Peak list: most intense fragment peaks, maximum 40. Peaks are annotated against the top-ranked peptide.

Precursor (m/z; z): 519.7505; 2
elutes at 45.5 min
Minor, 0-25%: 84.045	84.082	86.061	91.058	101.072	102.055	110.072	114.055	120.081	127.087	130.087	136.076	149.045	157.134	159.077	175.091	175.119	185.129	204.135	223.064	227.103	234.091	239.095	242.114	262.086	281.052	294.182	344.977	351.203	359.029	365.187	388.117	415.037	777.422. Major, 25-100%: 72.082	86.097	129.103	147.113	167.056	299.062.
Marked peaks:
147.11 y1 +K
365.19 y3 +SM
777.42 y7
262.09 b2 +SC[Propionamide]
129.10 y1-H2O
130.09 y1-NH3
234.09 a2
84.05 immonium E-H2O
84.08 immonium K-NH3
86.10 immonium L/I
102.06 immonium E
ID: SC[Propionamide]ELGISMK - speculative; or PSGYMDALGK - speculative
The evidence is split between these peptides.

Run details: In terms of species, the sample is from Ectocarpus siliculosus. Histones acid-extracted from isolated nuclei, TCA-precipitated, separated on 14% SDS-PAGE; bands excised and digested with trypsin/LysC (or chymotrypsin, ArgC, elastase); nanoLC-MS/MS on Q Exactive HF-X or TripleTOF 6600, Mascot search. The sample: strain: Ec32; material: histones from isolated nuclei; extract: acid-extracted histones, SDS-PAGE gel band, protease digest. The sample was digested using trypsin. MS2 spectra: HCD, acquired on Q Exactive HF-X.